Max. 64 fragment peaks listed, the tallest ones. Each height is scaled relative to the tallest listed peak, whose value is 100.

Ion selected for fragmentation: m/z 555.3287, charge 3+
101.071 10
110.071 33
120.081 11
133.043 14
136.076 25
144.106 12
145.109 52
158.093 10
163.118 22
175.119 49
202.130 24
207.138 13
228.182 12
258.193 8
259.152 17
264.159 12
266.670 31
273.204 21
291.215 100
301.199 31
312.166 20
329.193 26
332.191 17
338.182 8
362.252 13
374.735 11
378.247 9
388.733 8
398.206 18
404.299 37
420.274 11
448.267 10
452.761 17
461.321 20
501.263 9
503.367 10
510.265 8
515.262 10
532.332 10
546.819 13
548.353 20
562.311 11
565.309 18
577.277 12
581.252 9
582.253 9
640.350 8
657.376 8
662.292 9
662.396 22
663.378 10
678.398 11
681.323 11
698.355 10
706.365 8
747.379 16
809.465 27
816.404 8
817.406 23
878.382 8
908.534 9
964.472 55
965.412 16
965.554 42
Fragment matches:
mz,ion
291.22,y1 +K(itraq4)
404.30,y2 +L
503.37,y3 +V
532.33,b2 +(itraq4)-K(itraq4)D
266.67,b2 2+
663.38,b3 +M
332.19,b3 2+
388.73,b4 2+ +L
452.76,b5 2+ +Q
273.20,y1-H2O
101.07,immonium Q
145.11,cleaved tag
Likeliest peptide: (itraq4)-K(itraq4)DMLQEQVLK(itraq4)
P(correct): 0.99
Alternatives: -
Mods: an iTRAQ 4-plex tag on the N-terminus, an iTRAQ 4-plex tag on K1 and an iTRAQ 4-plex tag on K10 | Precursor error: -3.7 ppm | Explained intensity: 28% | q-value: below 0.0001 | From protein: Interferon-inducible GTPase 5 (Irgc, Q8C262) | Location: 259-268 | Organism: Mus musculus | Observed mass: 1662.964 Da | Order taken from the database: K1-D2, E6-Q7

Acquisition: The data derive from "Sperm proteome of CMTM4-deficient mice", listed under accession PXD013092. Taxon: Mus musculus. Recorded for this sample: material: sperm; itraq mix: Cmtm4 knockout and wild type. Protease used: trypsin. Which instrument? Q Exactive.